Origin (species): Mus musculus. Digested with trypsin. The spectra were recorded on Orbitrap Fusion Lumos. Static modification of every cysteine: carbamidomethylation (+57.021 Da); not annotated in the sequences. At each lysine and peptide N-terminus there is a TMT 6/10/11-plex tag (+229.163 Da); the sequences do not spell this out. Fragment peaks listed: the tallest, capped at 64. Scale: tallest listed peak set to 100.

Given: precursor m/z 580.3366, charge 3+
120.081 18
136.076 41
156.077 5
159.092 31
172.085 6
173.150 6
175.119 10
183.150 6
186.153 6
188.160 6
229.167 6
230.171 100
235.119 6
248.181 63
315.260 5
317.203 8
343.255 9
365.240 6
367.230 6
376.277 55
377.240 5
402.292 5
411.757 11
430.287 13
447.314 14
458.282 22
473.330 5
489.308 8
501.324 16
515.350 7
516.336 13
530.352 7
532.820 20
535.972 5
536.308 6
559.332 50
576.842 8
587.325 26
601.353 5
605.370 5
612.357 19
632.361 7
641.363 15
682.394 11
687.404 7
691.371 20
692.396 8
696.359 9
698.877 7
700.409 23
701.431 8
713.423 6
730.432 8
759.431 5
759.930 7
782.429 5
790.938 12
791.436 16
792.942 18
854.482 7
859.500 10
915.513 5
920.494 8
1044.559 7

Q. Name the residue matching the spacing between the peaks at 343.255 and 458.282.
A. Gap 115.027: aspartate (D), residue mass 115.027.

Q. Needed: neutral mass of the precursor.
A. Take the m/z, subtract 1.00728, multiply what remains by 3, and you get 1737.988 Da.

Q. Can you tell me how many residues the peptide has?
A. 10 amino acid residues.

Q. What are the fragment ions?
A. 136.076 -> Y immonium | 159.092 -> W immonium | 230.171 -> intact tag | 315.260 -> a(1) | 343.255 -> b(1) | 376.277 -> y(1) | 430.287 -> a(2) | 458.282 -> b(2) | 515.350 -> y(2)-NH3 | 559.332 -> a(3) | 576.842 -> y(7)²⁺ | 587.325 -> b(3) | 632.361 -> y(8)-H2O²⁺ | 641.363 -> y(8)²⁺ | 682.394 -> b(4)-H2O | 698.877 -> y(9)²⁺ | 700.409 -> b(4) | 701.431 -> y(3)-NH3 | 859.500 -> y(5)-NH3 | 920.494 -> b(6)

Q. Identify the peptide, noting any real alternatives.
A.
1) LDELYGTWRK, probability 0.99